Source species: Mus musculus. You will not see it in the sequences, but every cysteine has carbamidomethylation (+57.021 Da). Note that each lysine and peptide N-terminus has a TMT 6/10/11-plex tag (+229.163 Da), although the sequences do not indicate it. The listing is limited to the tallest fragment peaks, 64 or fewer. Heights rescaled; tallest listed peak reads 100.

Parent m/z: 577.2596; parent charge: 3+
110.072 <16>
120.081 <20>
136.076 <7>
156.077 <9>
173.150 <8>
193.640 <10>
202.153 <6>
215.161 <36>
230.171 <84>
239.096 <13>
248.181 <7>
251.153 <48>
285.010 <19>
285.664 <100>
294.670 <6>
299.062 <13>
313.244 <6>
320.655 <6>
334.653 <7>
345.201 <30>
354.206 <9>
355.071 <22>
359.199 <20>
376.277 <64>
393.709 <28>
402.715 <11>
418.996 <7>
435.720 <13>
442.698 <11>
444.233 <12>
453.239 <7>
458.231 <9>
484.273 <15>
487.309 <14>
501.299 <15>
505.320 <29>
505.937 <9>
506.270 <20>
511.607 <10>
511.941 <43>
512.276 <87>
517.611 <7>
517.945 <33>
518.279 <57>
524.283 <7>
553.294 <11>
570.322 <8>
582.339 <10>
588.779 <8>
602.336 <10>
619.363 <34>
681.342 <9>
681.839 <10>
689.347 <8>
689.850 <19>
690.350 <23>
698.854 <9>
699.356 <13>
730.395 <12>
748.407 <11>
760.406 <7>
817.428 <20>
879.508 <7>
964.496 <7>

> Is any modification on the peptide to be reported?
Yes. Modification list: phosphorylation on S3 and phosphorylation on S5.

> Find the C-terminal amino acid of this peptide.
That is lysine (K).

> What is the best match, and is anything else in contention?
RDS[Phospho]FS[Phospho]ENEK
Confidence: high

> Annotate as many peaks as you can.
- 376.28: y1
- 505.32: y2
- 619.36: y3
- 748.41: y4
- 193.64: b1++
- 501.30: b2
- 251.15: b2++
- 334.65: b3++
- 487.31: y2-H2O
- 602.34: y3-NH3
- 730.40: y4-H2O
- 817.43: y5-H3PO4
- 964.50: y6-H3PO4
- 484.27: b2-NH3
- 570.32: b3-H3PO4
- 285.66: b3-H3PO4++
- 359.20: b4-H3PO4++
- 442.70: b5-H3PO4++
- 120.08: imm. F
- 230.17: whole tag

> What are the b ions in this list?
b1, b2 and b3.

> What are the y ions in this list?
y1, y2, y3 and y4.

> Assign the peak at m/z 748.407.
Peak at m/z 748.407, assigned y4: the last 4 residues (ENEK), charge 1+.

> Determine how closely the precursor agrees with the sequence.
The expected m/z is 577.2582, making the error +2.5 ppm.